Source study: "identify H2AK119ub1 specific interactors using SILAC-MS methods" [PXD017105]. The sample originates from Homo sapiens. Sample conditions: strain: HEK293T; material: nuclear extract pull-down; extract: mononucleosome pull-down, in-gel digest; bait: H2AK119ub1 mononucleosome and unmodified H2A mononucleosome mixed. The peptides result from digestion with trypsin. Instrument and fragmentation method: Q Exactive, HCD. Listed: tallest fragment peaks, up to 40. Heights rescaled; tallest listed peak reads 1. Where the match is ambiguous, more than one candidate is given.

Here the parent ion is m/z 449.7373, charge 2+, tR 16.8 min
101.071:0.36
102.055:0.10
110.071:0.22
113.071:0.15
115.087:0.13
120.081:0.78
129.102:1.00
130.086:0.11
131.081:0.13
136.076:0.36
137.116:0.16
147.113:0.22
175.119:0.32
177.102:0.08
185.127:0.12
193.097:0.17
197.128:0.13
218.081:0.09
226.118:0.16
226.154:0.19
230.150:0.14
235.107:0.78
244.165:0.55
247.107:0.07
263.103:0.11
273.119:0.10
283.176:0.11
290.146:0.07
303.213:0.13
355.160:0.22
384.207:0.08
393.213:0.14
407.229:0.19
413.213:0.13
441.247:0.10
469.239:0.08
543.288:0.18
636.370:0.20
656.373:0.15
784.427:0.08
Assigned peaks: 147.113 (y1 +K), 244.165 (y2 +P), 407.229 (y3 +Y), 636.370 (y5 +TK), 263.103 (b2 +N(+0.98)F), 129.102 (y1-H2O), 130.086 (y1-NH3), 226.154 (y2-H2O), 235.107 (a2), 393.213 (TKY internal), 120.081 (imm F), 136.076 (imm Y)
Candidate sequences: {"N(+0.98)FTKYPK": "fairly high"}
Modified residues: deamidation on N1 | Error: +0.5 ppm | Share of listed intensity explained: 54% | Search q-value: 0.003 | From protein: Poly [ADP-ribose] polymerase 1 (PARP1, P09874) | Protein positions: 630-636 | Taxon: Homo sapiens | Precursor neutral mass: 897.460 Da | Residues whose order the peaks leave open: N1-F2, T3-K4